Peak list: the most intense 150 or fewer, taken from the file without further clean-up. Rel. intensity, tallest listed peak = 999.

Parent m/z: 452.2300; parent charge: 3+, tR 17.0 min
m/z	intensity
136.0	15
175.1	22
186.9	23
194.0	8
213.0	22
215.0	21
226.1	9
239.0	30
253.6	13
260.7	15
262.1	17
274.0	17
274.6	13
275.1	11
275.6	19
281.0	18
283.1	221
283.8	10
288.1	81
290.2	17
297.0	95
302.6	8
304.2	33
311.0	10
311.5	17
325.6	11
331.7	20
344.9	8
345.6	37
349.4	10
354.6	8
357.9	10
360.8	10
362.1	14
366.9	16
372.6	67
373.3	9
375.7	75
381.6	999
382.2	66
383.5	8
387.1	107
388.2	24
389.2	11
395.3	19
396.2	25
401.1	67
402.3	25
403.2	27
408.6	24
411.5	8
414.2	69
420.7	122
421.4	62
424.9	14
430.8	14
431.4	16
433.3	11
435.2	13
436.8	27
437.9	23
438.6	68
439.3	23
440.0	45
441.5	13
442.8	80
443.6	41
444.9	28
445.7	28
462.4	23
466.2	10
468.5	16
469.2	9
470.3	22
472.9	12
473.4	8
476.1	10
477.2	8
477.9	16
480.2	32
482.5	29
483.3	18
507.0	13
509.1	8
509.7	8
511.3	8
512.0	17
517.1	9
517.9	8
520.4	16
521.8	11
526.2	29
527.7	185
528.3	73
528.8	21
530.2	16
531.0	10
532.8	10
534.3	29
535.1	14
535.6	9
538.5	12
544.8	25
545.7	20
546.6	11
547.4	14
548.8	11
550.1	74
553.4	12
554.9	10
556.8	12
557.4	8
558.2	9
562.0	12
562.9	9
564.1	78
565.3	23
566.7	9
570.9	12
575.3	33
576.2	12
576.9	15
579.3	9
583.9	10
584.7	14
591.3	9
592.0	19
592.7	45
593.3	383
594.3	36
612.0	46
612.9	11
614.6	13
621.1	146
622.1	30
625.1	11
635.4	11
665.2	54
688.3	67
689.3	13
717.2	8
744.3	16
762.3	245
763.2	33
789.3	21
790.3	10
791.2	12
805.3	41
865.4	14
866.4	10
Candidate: LGTHAIPDVM[+15.9949]ER (99%)
Molecular formula: C57H95N17O19S; Calculated monoisotopic mass: 1353.6711 Da; Intensity explained: 34%; Bonds covered: 8 of 11; Source protein: Cobalamin biosynthesis (cbiF, Q9HPN2); Protein positions: 200-211; Species: Halobacterium salinarum
Fragment assignments:
175.1,y1
288.1,b6-H2O^2+
297.0,b6^2+
304.2,y2
381.6,y6^2+
480.2,b5
526.2,b10^2+
550.1,y4
592.7,y10^2+
621.1,y11^2+
665.2,y5
762.3,y6
763.2,y6 iso1
805.3,b8

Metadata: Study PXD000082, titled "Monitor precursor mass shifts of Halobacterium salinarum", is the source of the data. The study covers Halobacterium salinarum and Homo sapiens. The study monitors systematic precursor mass shifts in high-resolution LC-MS/MS proteomics data, using tryptic digests of Halobacterium salinarum NRC-1 lysates, including a gas vesicle-depleted lysate, and human lung adenocarcinoma cell line lysates. This run is a gas vesicle-depleted lysate of H. salinarum NRC-1. The sample: strain: NRC-1; material: gas vesicle-depleted cell lysate; medium: complex Halobacterium medium with trace metals (CM+). Enzymatic digestion was performed using trypsin. The peptide ions were fragmented by CID; the mass spectrometer was LTQ Orbitrap. MS2 resolution: low (0.5 m/z tolerance).